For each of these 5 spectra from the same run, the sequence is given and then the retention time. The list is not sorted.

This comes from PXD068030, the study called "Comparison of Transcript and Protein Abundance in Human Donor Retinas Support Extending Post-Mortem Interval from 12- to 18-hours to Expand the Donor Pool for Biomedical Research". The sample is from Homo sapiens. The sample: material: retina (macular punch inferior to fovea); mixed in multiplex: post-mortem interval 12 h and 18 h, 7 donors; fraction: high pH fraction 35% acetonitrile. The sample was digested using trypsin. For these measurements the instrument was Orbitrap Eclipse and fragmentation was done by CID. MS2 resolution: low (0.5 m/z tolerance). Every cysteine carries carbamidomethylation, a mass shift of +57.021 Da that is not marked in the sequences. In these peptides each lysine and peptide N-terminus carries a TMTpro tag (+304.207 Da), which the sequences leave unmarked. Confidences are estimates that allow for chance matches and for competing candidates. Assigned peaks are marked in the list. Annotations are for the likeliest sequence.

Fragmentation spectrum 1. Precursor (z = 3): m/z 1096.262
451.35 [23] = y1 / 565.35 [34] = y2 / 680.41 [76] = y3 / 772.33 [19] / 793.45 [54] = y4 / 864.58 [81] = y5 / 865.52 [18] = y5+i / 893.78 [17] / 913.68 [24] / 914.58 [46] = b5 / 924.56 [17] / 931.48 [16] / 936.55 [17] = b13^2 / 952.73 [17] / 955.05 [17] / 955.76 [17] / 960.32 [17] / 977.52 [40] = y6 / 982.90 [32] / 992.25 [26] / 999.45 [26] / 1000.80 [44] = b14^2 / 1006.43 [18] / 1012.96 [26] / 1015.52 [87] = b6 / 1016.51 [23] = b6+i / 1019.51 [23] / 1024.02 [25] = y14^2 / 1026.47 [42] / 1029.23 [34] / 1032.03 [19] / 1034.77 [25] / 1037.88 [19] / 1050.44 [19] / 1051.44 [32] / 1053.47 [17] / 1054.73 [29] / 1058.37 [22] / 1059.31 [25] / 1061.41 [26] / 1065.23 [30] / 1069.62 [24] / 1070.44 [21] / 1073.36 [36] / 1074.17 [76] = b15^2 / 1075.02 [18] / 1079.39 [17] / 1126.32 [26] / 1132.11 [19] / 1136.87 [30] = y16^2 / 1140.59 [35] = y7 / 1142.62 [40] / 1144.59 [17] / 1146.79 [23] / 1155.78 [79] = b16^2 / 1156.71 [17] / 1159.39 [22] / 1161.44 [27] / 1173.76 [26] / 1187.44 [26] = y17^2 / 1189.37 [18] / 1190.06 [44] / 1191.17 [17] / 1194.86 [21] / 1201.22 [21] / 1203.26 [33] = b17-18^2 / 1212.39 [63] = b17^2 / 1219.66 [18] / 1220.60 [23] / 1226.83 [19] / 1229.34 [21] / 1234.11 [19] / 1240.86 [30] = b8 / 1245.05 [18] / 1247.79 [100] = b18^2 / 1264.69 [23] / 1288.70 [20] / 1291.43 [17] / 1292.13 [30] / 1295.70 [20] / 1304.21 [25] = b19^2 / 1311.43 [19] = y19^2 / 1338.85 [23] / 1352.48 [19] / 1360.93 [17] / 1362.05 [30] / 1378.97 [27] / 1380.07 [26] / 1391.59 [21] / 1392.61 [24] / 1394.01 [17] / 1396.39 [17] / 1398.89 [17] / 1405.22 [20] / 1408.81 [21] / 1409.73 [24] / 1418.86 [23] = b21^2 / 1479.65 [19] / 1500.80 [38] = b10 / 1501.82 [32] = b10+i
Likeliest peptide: TIFTFTPQFIDQQQFYLALDNK, 99%
Recorded at 110.1 min

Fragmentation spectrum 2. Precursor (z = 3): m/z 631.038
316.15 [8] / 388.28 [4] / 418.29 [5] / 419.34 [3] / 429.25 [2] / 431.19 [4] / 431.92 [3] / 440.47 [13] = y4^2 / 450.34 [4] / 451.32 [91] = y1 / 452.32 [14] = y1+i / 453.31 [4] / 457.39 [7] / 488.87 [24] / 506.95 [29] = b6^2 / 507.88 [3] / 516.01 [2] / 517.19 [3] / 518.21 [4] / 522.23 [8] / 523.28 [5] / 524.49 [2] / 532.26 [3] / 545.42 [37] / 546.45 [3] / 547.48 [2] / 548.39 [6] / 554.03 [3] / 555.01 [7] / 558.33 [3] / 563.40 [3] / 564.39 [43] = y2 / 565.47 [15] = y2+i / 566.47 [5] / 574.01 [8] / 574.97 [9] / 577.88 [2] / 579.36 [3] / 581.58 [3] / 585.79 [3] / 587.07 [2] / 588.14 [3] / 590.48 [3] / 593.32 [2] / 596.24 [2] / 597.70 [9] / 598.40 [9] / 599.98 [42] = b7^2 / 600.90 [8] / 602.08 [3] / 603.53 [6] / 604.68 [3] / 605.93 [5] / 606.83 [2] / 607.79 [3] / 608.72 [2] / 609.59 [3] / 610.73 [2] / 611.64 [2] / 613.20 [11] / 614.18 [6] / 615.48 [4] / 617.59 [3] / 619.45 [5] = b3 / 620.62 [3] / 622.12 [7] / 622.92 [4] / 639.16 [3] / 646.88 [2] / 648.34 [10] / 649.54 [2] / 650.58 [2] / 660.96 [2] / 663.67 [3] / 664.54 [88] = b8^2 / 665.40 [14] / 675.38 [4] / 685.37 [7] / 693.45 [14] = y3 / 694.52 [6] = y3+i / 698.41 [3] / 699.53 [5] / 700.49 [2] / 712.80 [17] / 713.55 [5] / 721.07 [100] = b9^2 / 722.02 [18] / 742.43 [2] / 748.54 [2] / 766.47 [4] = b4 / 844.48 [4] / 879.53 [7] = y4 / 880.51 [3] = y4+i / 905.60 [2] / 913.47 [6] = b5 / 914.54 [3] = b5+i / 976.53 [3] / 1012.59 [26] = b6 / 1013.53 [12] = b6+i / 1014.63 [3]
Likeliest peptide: QSVFFVWELK, 99%
Recorded at 94.9 min

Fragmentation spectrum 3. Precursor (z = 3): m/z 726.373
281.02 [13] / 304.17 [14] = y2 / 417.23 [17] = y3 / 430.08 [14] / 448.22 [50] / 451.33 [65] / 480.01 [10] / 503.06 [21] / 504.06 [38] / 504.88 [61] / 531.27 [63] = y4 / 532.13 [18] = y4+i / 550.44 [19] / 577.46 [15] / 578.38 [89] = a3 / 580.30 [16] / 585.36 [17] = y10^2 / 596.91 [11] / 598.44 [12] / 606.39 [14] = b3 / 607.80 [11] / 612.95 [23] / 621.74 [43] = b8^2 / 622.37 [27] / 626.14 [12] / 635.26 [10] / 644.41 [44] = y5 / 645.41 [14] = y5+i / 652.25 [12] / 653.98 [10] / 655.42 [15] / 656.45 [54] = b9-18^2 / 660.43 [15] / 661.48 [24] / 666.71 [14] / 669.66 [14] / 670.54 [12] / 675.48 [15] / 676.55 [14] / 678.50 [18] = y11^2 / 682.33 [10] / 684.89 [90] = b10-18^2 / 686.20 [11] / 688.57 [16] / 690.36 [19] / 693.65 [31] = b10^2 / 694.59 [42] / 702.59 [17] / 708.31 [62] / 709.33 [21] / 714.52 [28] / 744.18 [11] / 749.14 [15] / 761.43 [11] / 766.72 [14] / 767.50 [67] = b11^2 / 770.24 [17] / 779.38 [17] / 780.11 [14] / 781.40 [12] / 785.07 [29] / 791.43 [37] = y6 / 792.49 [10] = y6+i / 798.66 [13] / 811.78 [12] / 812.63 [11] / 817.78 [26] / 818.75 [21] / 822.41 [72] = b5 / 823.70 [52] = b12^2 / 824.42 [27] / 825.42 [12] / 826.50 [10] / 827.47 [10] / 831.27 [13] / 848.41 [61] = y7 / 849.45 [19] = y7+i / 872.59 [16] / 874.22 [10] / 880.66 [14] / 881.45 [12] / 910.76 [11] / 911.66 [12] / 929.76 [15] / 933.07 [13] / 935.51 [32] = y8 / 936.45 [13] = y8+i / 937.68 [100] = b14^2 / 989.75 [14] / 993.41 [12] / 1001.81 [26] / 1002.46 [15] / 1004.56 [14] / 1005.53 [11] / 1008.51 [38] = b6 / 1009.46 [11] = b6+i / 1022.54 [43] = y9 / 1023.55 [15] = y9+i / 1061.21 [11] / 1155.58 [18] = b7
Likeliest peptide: GMLSEWFSSGFLNLER, 99%
Recorded at 109.2 min

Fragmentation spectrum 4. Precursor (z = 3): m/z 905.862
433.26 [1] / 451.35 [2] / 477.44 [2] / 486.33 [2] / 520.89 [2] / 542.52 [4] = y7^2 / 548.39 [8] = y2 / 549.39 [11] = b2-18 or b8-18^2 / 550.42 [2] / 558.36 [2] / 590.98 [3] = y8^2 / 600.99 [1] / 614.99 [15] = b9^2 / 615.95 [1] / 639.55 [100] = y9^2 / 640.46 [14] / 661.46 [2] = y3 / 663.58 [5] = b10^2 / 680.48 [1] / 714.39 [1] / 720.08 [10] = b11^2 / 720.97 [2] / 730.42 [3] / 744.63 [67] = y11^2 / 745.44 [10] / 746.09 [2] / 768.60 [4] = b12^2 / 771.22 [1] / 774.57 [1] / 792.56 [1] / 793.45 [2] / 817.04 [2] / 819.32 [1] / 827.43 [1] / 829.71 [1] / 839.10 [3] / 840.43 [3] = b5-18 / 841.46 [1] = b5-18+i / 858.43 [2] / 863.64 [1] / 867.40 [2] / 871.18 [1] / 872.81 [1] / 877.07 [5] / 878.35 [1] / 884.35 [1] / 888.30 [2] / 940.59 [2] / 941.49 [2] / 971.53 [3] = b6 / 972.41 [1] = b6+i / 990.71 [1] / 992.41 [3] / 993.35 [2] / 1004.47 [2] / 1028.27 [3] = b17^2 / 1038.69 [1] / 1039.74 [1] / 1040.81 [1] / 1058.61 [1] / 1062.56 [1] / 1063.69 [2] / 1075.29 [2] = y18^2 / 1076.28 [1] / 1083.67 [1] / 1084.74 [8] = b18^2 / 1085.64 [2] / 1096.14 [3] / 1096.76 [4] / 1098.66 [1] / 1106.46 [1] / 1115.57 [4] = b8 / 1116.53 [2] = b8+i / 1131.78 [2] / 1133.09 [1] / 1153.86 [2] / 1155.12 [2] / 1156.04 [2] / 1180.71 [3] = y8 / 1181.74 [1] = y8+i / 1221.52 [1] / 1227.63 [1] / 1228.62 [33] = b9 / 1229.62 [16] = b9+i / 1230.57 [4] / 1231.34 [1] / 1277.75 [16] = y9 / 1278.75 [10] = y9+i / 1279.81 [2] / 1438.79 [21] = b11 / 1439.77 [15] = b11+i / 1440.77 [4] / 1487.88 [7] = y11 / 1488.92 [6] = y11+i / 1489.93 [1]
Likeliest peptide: DFFGSISGIPLPPPPDLLPK, 99%
Recorded at 109.3 min

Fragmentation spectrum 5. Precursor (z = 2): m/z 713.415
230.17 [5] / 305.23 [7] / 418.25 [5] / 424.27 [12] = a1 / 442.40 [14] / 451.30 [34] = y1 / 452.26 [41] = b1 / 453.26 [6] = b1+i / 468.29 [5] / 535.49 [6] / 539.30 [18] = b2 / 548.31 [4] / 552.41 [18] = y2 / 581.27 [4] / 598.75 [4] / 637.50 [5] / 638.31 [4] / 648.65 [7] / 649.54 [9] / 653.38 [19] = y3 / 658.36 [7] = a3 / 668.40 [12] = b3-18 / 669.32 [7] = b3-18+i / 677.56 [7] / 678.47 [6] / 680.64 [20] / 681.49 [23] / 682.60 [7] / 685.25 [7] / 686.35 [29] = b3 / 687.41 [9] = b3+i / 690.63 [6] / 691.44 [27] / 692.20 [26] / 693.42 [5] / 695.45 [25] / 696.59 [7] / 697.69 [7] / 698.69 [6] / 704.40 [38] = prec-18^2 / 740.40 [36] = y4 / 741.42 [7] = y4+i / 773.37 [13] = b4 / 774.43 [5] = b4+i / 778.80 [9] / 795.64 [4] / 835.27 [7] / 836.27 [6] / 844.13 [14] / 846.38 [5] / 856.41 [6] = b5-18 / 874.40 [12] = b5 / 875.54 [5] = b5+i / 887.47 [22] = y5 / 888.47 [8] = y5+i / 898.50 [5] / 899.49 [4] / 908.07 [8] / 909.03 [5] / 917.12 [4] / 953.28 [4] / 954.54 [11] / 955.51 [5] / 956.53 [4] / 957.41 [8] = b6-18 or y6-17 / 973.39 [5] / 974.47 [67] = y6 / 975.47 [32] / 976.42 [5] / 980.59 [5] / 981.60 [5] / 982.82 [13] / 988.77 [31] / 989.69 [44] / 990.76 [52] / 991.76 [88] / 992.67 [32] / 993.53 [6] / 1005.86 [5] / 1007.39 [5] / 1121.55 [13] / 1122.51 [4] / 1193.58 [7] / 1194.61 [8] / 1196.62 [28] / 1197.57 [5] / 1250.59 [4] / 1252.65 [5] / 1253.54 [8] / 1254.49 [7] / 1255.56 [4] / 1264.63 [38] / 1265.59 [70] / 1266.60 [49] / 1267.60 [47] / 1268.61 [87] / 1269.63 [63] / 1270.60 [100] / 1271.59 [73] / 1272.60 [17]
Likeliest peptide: FSFSTTK, 99%
Recorded at 58.0 min